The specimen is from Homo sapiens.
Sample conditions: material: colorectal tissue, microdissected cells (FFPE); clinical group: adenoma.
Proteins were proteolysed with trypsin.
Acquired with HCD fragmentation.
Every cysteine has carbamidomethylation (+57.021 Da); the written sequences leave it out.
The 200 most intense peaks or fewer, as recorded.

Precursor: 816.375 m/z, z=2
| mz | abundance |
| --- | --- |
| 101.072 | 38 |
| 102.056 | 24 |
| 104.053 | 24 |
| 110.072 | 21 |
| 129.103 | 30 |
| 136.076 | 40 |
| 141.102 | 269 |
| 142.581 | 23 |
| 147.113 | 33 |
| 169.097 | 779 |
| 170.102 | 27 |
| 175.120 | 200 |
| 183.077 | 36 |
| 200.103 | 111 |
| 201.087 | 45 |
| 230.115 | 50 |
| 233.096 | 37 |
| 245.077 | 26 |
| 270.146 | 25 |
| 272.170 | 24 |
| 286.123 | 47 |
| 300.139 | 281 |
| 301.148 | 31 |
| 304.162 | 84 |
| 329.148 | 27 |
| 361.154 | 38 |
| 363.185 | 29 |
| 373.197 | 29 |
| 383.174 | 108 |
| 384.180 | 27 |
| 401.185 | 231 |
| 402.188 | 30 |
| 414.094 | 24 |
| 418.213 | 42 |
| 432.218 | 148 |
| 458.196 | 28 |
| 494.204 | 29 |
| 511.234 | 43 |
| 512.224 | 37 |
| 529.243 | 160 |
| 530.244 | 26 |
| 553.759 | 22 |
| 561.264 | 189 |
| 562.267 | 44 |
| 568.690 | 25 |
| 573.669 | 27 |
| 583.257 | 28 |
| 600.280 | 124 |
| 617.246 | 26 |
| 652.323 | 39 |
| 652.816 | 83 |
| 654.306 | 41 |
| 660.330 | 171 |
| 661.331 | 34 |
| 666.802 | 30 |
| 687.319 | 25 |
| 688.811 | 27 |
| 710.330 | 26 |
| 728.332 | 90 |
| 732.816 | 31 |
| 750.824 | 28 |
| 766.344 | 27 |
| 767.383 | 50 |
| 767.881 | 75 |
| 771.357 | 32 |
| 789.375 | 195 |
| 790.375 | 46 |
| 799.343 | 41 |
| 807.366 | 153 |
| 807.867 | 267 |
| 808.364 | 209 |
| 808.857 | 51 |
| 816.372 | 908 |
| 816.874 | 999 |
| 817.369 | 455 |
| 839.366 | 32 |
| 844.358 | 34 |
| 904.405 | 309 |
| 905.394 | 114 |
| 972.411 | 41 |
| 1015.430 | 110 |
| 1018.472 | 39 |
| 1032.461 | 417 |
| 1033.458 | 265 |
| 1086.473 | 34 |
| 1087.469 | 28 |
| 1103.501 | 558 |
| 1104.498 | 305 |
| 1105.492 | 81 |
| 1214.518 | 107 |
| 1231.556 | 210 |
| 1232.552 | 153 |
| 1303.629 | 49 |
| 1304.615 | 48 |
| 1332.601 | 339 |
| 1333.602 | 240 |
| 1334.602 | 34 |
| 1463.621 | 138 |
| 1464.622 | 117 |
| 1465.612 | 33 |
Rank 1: PAMTQAQDEVEQER, near certain, 99%
PTMs: none; Theoretical neutral mass: 1630.7257 Da; Backbone bonds with an ion: 12 of 13; Source protein: F-BAR and double SH3 domains protein 1 (FCHSD1, Q86WN1); Location: 409-422; Protein's organism: Homo sapiens; Neutral mass: 1630.735 Da
Peak annotations:
- 175.120: y1
- 304.162: y2
- 432.218: y3
- 561.264: y4
- 660.330: y5
- 789.375: y6
- 904.405: y7
- 1032.461: y8
- 1103.501: y9
- 1231.556: y10
- 1332.601: y11
- 666.802: y11++
- 169.097: b2
- 300.139: b3
- 401.185: b4
- 529.243: b5
- 600.280: b6
- 728.332: b7
- 972.411: b9
- 771.357: y6-H2O
- 1015.430: y8-NH3
- 1086.473: y9-NH3
- 1214.518: y10-NH3
- 383.174: b4-H2O
- 511.234: b5-H2O
- 512.224: b5-NH3
- 583.257: b6-NH3
- 710.330: b7-H2O
- 141.102: a2
- 807.366: parent-H2O++
- 807.867: parent-NH3++
- 816.372: parent++
- 200.103: int(QA)
- 230.115: int(TQ)
- 233.096: int(MT)
- 245.077: int(DE)
- 301.148: int(TQA)
- 361.154: int(MTQ)
- 101.072: Imm-Q
- 102.056: Imm-E
- 104.053: Imm-M
- 170.102: b2 isotope
- 384.180: b4-H2O isotope
- 402.188: b4 isotope
- 530.244: b5 isotope
- 562.267: y4 isotope
- 661.331: y5 isotope
- 790.375: y6 isotope
- 808.364: parent-NH3++ isotope
- 816.874: parent++ isotope
- 817.369: parent++ 2nd isotope
- 1033.458: y8 isotope
- 1087.469: y9-NH3 isotope
- 1104.498: y9 isotope
- 1105.492: y9 2nd isotope
- 1232.552: y10 isotope
- 1333.602: y11 isotope
- 1334.602: y11 2nd isotope